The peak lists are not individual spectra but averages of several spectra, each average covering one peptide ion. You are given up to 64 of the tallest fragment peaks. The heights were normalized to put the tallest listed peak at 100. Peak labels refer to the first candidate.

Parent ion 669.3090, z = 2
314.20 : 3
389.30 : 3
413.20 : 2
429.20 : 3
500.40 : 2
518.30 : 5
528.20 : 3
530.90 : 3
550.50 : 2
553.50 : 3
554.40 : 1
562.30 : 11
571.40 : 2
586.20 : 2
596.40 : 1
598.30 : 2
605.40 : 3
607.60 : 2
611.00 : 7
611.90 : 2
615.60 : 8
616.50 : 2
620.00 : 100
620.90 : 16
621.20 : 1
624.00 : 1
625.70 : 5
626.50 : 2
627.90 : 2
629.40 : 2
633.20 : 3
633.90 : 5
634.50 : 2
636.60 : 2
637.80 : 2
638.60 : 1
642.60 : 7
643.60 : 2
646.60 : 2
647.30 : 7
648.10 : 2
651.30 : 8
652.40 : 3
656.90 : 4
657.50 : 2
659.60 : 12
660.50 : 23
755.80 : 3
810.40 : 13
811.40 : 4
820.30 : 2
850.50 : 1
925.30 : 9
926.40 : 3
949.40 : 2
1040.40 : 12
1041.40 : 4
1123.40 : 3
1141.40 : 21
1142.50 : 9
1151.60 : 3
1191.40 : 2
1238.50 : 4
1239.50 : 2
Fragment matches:
- y3, 389.30
- y4, 518.30
- y5, 647.30
- y6, 810.40
- y7, 925.30
- y8, 1040.40
- y9, 1141.40
- y10, 1238.50
- y10 2+, 620.00
- b4, 413.20
- b5, 528.20
- b7, 820.30
- y9-H2O, 1123.40
- y9-H2O 2+, 562.30
- parent-H2O 2+, 660.50
- y6 13C, 811.40
- y7 13C, 926.40
- y8 13C, 1041.40
- y9 13C, 1142.50
- y10 13C, 1239.50
Match: VPTDDYEELEK
Confidence: 0.99
Modifications: none; Molecular formula: C58H88N12O24; Calculated mass: 1336.6034 Da; Explained intensity: 62%; Order not fixed by the main ion series: L9-K11

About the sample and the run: The sample derives from Schizosaccharomyces pombe. How were the ions fragmented? By CID. Expect fragment mass errors of up to 0.5 m/z.